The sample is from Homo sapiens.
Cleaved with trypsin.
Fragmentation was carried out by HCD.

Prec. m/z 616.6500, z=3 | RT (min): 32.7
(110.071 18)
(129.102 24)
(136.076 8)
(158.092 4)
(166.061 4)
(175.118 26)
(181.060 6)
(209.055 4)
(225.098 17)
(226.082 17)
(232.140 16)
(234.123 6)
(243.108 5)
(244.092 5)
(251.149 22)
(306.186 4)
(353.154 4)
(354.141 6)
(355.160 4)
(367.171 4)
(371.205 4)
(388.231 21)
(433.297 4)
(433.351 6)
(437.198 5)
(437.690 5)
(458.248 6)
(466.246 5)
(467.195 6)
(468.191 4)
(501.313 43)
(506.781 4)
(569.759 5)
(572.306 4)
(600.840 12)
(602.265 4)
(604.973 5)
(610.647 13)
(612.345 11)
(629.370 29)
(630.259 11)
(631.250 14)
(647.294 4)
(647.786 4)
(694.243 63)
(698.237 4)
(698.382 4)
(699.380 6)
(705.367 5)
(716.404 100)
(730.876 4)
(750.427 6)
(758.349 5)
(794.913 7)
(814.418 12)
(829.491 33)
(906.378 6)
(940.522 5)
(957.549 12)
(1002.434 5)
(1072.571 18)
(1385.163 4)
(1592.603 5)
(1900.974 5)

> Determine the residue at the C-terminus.
Arginine, symbol R.

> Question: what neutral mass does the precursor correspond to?
Take the m/z, subtract 1.00728, multiply what remains by 3, and you get 1846.928 Da.

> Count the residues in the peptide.
Peptide length = 15 residues.

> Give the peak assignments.
mz,ion
175.118,y1+
388.231,y3+
501.313,y4+
629.370,y5+
716.404,y6+
829.491,y7+
957.549,y8+
1072.571,y9+
600.840,y10++
243.108,b2+
158.092,y1-NH3+
371.205,y3-NH3+
612.345,y5-NH3+
699.380,y6-NH3+
940.522,y8-NH3+
730.876,y12-NH3++
794.913,y13-NH3++
225.098,b2-H2O+
226.082,b2-NH3+
353.154,b3-H2O+
354.141,b3-NH3+
467.195,b4-H2O+
630.259,b5-H2O+
631.250,b5-NH3+
758.349,b6-H2O+
437.198,b7-H2O++
437.690,b7-NH3++
1002.434,b8-NH3+
610.647,prec-H2O+++
244.092,int DQ
136.076,Y immonium

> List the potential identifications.
* QNQNYKDQLSQLNVR, probability 99%

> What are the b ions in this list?
b2.

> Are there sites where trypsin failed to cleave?
Missed sites: 1, after K6.

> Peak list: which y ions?
y1, y3, y4, y5, y6, y7, y8, y9 and y10.

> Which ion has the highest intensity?
m/z 716.404 is labelled y6+, which refers to the last 6 residues (SQLNVR), charge 1+.